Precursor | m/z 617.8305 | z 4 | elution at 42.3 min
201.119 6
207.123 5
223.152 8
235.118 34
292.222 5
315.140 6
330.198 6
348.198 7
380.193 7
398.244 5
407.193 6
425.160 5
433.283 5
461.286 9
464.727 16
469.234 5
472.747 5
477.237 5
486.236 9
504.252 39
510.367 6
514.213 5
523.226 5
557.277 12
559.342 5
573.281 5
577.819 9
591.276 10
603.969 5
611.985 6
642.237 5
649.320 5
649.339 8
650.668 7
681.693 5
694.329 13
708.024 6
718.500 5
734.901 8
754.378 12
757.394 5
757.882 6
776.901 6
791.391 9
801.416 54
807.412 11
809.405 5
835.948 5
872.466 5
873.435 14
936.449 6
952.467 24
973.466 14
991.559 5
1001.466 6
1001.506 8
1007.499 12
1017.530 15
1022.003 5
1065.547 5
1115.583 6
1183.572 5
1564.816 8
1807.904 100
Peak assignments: 407.193 -> y3 | 504.252 -> y4 | 591.276 -> y5 | 801.416 -> y7 | 872.466 -> y8 | 1001.506 -> y9 | 776.901 -> y14++ | 1807.904 -> y17 | 486.236 -> y4-H2O | 573.281 -> y5-H2O | 380.193 -> internal-HIE | 461.286 -> internal-LLPH | 557.277 -> internal-PSAGML
Matches:
- SILLPHPSAGMLHIEAPLSPEMK, 0.90
Modifications: none
Formula: C111H182N28O31S2
Calculated monoisotopic mass: 2467.2967 Da
Explained intensity: 40%
Bond coverage: 8 of 22
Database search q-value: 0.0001
Protein: Pseudouridine synthase (CCNA_02059, A0A0H3C9P6)
Species: Caulobacter vibrioides

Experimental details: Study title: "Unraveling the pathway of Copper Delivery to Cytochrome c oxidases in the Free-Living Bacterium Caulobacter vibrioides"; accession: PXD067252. Species of origin: Caulobacter vibrioides NA1000. The protease used was trypsin. The instrument was timsTOF Pro.